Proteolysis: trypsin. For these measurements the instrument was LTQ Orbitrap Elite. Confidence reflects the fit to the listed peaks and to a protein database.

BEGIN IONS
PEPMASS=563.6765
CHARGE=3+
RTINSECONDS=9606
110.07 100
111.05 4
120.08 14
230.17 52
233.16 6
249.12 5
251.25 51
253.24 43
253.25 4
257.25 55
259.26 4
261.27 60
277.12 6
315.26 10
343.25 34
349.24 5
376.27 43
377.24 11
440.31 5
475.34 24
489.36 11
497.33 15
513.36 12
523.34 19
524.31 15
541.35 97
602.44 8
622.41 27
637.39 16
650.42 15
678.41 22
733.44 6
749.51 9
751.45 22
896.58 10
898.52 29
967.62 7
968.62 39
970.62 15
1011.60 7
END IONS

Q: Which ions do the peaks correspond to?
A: y1 at 376.27; y2 at 475.34; y3 at 622.41; y4 at 751.45; y5 at 898.52; y6 at 1011.60; b1 at 343.25; b2 at 440.31; b3 at 541.35; b4 at 678.41; y4-H2O at 733.44; b3-H2O at 523.34; a1 at 315.26; a3 at 513.36; a4 at 650.42; int FE-CO at 249.12; int FE at 277.12; immonium H at 110.07; immonium F at 120.08; whole tag at 230.17

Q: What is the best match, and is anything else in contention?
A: (+229.16)-IPTHLFEFVK(+229.16) 99%

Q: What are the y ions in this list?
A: y1, y2, y3, y4, y5 and y6.

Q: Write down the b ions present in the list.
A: b1, b2, b3 and b4.

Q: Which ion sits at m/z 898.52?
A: The signal at m/z 898.52 corresponds to y5, namely the last 5 residues (FEFVK), charge 1+.

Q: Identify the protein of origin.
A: TROVE domain-containing protein (AM593_04239, A0A3L5TT78), residues 142 to 151 (not unique: other genes encoding it, 4).